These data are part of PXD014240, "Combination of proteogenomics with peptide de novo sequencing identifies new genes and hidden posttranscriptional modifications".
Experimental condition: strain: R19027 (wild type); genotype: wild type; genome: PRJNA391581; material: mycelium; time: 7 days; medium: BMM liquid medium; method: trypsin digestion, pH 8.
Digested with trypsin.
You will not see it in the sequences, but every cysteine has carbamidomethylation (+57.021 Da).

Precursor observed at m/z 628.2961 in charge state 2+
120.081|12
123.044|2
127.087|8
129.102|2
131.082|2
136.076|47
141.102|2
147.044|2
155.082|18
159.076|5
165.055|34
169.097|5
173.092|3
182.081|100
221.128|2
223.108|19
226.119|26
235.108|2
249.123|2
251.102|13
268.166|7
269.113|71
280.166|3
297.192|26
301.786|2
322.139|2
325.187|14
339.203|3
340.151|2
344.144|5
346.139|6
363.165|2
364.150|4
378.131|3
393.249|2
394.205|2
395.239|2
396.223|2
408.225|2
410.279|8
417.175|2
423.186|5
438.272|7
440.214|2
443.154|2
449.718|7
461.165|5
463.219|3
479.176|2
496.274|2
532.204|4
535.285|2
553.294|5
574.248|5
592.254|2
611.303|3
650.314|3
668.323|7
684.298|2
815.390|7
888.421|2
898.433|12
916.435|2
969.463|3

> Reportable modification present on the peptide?
No, none to report.

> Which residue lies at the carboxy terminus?
Tyrosine [Y].

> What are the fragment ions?
m/z 182.081: y1+ +Y
m/z 269.113: y2+ +S
m/z 340.151: y3+ +A
m/z 155.082: b2+ +GP
m/z 226.119: b3+ +A
m/z 325.187: b4+ +V
m/z 438.272: b5+ +L
m/z 553.294: b6+ +D
m/z 668.323: b7+ +D
m/z 815.390: b8+ +F
m/z 916.435: b9+ +T
m/z 251.102: y2-H2O+
m/z 322.139: y3-H2O+
m/z 423.186: y4-H2O+
m/z 535.285: b6-H2O+
m/z 650.314: b7-H2O+
m/z 898.433: b9-H2O+
m/z 969.463: b10-H2O+
m/z 127.087: a2+
m/z 297.192: a4+
m/z 410.279: a5+
m/z 131.082: int AS-CO
m/z 141.102: int PA-CO
m/z 159.076: int AS
m/z 169.097: int PA
m/z 173.092: int TA
m/z 221.128: int FT-CO
m/z 249.123: int FT
m/z 268.166: int PAV
m/z 344.144: int LDD
m/z 346.139: int DFT-H2O
m/z 364.150: int DFT
m/z 378.131: int DDF
m/z 479.176: int DDFT
m/z 496.274: int PAVLD
m/z 611.303: int PAVLDD
m/z 120.081: immonium F
m/z 136.076: immonium Y

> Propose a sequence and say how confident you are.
{"GPAVLDDFTASY": "99%"}